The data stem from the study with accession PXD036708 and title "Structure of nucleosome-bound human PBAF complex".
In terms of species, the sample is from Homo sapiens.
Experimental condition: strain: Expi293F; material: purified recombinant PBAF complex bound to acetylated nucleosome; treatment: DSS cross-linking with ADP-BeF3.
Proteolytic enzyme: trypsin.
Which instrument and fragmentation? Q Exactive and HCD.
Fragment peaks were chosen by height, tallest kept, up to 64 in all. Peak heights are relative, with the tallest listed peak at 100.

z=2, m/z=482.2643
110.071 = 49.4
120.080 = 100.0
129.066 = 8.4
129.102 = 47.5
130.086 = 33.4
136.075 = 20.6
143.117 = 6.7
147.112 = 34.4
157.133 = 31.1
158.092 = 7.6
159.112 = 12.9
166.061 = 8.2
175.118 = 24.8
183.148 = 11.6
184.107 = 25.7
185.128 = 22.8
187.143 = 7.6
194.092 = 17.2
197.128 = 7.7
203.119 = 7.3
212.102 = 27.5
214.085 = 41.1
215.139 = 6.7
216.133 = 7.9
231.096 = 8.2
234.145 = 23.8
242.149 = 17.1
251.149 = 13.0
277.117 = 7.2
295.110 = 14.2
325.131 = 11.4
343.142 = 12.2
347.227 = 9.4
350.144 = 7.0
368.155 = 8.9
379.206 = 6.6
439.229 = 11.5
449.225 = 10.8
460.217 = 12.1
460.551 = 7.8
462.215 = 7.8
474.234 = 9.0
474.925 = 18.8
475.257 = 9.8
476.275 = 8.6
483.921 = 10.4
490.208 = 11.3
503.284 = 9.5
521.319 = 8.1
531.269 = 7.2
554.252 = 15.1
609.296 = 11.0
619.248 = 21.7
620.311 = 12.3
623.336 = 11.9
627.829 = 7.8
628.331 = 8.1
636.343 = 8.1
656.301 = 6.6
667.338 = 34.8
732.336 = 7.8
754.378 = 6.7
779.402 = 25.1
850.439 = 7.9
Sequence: LAGLLQHPD [80%]
Peaks accounted for:
ion	m/z
imm H	110.071
a2	157.133
y7	779.402
b2	185.128
b3	242.149
y5	609.296
y3	368.155
y2	231.096
y8	850.439
y3-H2O	350.144